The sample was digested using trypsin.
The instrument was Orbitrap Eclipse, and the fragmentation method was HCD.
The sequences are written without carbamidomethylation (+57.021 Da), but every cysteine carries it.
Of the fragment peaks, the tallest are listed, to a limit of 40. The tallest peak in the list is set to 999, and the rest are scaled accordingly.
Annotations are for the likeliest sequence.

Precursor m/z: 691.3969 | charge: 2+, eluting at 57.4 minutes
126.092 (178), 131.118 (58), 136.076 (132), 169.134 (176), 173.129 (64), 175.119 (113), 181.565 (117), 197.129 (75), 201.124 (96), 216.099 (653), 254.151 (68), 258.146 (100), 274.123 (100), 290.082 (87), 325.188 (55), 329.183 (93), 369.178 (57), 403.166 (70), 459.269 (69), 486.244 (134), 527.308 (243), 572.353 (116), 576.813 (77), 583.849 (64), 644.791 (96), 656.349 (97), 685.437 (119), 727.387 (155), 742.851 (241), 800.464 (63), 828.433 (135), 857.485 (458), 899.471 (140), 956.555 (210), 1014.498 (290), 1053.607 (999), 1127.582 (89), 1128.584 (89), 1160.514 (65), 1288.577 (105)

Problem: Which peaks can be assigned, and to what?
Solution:
126.092  K(ac)-NH3 immonium
169.134  internal PV-CO
175.119  y1
197.129  internal PV
216.099  b2
254.151  internal PVG
325.188  internal NLP
329.183  b3
369.178  internal PVGD
459.269  y3
527.308  y9^2
572.353  y4
583.849  y10^2
685.437  y5
800.464  y6
857.485  y7
956.555  y8
1053.607  y9

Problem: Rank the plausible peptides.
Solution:
- TNLPVGDIIK[Acetyl]NR (prob. 0.99)